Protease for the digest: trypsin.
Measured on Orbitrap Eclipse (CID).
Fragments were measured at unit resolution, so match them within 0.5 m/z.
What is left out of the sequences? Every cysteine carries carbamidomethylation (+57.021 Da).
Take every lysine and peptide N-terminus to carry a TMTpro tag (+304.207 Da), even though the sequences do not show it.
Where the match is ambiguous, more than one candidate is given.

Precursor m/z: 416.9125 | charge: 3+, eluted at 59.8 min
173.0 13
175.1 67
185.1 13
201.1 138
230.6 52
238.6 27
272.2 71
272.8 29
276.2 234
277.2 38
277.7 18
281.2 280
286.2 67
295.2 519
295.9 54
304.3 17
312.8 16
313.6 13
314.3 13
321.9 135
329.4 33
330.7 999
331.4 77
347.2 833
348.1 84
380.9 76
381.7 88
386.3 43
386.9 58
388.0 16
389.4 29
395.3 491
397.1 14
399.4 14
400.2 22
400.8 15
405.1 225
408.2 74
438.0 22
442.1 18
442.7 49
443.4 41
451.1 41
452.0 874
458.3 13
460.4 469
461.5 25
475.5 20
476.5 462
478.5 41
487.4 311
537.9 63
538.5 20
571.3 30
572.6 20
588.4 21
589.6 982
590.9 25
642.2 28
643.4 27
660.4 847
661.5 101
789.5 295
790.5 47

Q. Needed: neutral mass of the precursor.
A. The expression (m/z − 1.00728) × 3 evaluates to 1247.716 Da.

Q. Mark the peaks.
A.
* 175.1 = y1
* 276.2 = y2
* 347.2 = y3
* 460.4 = y4
* 295.2 = y5(2+)
* 476.5 = b2
* 789.5 = b5
* 395.3 = b5(2+)
* 452.0 = b6(2+)
* 487.4 = b7(2+)
* 537.9 = b8(2+)
* 321.9 = b4-H2O(2+) or y6-H2O(2+)
* 330.7 = y6(2+) or b4(2+)
* 589.6 = b3 or y5
* 660.4 = y6 or b4
* 461.5 = y4 M+1
* 790.5 = b5 M+1

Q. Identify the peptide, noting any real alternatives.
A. NGIAELATR
Chance of being right: 0.99

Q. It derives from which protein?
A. Rod cGMP-specific 3',5'-cyclic phosphodiesterase subunit alpha (Pde6a, P27664), residues 103 to 111 (not unique: other genes encoding it, 1).

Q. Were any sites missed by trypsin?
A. There are none.

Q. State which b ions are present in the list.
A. b2, b5, b6, b7 and b8.